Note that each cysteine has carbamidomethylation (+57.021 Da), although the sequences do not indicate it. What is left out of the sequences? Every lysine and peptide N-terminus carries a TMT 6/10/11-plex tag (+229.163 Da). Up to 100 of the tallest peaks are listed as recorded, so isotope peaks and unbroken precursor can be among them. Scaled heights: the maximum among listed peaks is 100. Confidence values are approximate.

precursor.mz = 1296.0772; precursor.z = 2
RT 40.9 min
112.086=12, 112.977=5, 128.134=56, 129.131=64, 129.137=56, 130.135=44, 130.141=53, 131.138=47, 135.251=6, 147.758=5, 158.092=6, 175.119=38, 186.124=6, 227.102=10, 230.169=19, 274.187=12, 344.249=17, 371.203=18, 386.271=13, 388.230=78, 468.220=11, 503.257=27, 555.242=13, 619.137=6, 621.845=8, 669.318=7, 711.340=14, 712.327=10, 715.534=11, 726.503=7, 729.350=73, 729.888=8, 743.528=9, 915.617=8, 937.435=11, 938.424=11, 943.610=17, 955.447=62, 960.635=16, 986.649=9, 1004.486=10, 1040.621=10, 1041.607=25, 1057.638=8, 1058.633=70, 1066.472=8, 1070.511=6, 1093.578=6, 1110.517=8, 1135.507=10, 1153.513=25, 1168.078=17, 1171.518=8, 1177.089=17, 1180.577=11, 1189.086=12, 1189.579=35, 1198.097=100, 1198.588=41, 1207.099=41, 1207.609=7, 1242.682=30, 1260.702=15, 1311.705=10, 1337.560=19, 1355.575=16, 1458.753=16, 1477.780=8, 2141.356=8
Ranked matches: {"RKAEDS[Phospho]DS[Phospho]EPEPEDNVR": 0.99}
Modifications: phosphorylation on S6 and phosphorylation on S8
Chemical formula: C94[13C]8H167N27[15N]2O45P2
Mass error: +1.7 ppm
Share of listed intensity explained: 65%
Cleavages seen: 10 of 16
Measured neutral mass: 2590.140 Da
Assigned peaks: 175.119 y(1), 274.187 y(2), 388.230 y(3), 503.257 y(4), 729.350 y(6), 955.447 y(8), 386.271 b(1), 743.528 b(2), 943.610 b(4), 1058.633 b(5), 158.092 y(1)-NH3, 371.203 y(3)-NH3, 711.340 y(6)-H2O, 712.327 y(6)-NH3, 937.435 y(8)-H2O, 938.424 y(8)-NH3, 1066.472 y(9)-H2O, 1153.513 y(10)-H3PO4, 726.503 b(2)-NH3, 1040.621 b(5)-H2O, 1041.607 b(5)-NH3, 1242.682 b(7)-H3PO4, 715.534 a(2), 915.617 a(4), 227.102 int EP, 555.242 int PEDNV, 112.086 Imm-R-NH3, 230.169 whole tag, 128.134 tag reporter, 129.131 tag reporter, 129.137 tag reporter, 130.135 tag reporter, 130.141 tag reporter, 131.138 tag reporter

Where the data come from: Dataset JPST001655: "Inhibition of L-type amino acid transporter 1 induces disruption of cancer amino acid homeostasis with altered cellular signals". Material from Homo sapiens was analysed. Sample details: material: biliary tract cancer cells; strain: KKU-100; time: 30 min; extract: Fe(III)-IMAC phosphopeptide enrichment. Proteins were digested with trypsin. Mass spectrometer used: Q Exactive.